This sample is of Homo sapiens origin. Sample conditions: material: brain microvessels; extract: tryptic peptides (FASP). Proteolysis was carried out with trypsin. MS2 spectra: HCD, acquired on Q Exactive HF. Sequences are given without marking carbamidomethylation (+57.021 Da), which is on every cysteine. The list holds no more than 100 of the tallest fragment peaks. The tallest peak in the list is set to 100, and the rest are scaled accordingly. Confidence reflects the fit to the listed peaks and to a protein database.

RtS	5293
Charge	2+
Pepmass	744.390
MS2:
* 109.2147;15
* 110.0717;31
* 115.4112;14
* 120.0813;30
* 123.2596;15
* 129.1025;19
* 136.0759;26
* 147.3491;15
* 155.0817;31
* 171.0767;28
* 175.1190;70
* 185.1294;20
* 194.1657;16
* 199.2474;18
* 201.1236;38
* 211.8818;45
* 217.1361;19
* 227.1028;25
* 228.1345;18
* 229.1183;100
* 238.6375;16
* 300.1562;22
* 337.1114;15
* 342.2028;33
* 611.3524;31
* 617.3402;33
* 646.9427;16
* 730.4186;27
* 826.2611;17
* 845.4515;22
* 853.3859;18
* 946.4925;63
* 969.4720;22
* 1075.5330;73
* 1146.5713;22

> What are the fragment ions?
175.1190 y1, 617.3402 y6, 730.4186 y7, 845.4515 y8, 946.4925 y9, 1075.5330 y10, 1146.5713 y11, 229.1183 b2, 342.2028 b3, 201.1236 a2, 185.1294 internal-LA, 228.1345 internal-GVA, 300.1562 internal-DLA

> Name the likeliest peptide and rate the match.
LDLAETDLSQGVAR
Match confidence: secure

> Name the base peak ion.
That peak, m/z 229.1183, is b2: the first 2 residues (LD), charge 1+.

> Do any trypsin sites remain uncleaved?
No, none.